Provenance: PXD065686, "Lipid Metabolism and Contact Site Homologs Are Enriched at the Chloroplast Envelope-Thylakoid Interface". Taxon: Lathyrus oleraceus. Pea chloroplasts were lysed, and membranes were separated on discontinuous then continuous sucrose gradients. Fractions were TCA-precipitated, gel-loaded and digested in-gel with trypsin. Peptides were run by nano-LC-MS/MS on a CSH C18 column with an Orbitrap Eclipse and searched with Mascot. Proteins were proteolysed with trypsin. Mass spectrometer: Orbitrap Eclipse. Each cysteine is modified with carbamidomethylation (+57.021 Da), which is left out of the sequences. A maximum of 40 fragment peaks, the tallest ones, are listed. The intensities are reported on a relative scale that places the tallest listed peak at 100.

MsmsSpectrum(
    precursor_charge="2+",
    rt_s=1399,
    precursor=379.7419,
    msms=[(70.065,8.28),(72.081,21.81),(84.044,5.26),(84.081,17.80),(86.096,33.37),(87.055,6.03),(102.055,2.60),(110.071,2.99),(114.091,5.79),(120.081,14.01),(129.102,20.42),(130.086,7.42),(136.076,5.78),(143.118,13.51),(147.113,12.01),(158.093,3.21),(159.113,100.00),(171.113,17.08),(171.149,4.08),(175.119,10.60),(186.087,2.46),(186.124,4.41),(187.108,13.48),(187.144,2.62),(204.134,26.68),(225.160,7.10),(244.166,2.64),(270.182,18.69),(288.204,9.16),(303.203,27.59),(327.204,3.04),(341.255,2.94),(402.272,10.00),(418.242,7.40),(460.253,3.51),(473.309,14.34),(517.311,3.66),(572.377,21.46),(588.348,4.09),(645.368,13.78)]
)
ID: SVVAVVGK
How sure: 0.99
Modified residues: none
Chemical formula: C34H63N9O10
Matched intensity: 68%
Bonds covered: 6 of 7
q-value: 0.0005
Taxon: Pisum sativum
Precursor neutral mass: 757.469 Da
What each peak is: {"a2": 159.113, "y3": 303.203, "y2": 204.134, "Imm-V": 72.081, "y6": 572.377, "y1-H2O": 129.102, "internal VVA": 270.182, "Imm-K-NH3": 84.081, "internal VA": 171.113, "y5": 473.309, "internal VA-CO": 143.118, "b2": 187.108, "y1": 147.113, "y4": 402.272, "y1-NH3": 130.086, "y2-H2O": 186.124, "internal AVVG": 327.204}